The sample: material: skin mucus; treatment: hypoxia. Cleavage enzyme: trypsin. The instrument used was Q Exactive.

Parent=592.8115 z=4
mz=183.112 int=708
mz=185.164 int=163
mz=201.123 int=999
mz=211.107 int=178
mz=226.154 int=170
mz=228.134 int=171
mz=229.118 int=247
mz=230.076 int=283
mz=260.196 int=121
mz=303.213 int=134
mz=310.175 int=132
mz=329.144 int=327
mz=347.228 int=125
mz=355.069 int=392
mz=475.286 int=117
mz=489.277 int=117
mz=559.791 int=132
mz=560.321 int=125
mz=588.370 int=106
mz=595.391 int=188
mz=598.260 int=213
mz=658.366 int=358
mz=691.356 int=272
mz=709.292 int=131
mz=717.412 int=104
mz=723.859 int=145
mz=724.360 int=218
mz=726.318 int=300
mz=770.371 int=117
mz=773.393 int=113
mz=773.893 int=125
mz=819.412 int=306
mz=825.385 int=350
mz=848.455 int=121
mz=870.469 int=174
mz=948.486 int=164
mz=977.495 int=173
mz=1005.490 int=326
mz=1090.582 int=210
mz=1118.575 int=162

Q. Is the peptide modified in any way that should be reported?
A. No, there is none to report.

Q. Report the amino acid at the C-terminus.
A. Lysine (K).

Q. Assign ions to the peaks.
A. y2 at 260.196 | y3 at 347.228 | y4 at 475.286 | y5 at 588.370 | y6 at 717.412 | y7 at 848.455 | y8 at 977.495 | y9 at 1090.582 | y11++ at 658.366 | b2 at 229.118 | y15-NH3++ at 948.486 | b2-H2O at 211.107 | b3-H2O at 310.175 | a2 at 201.123 | YYRD internal at 598.260

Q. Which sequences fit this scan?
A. EVVQYYRDPKLEMELQSLK
Probability correct: 99%
Next best: n/a
Likely interfering peptide: EVVDNVLWQMAADRK [z=3] - y2 at 303.213 | y4 at 489.277 | y6 at 691.356 | y7 at 819.412 | y8 at 1005.490 | y9 at 1118.575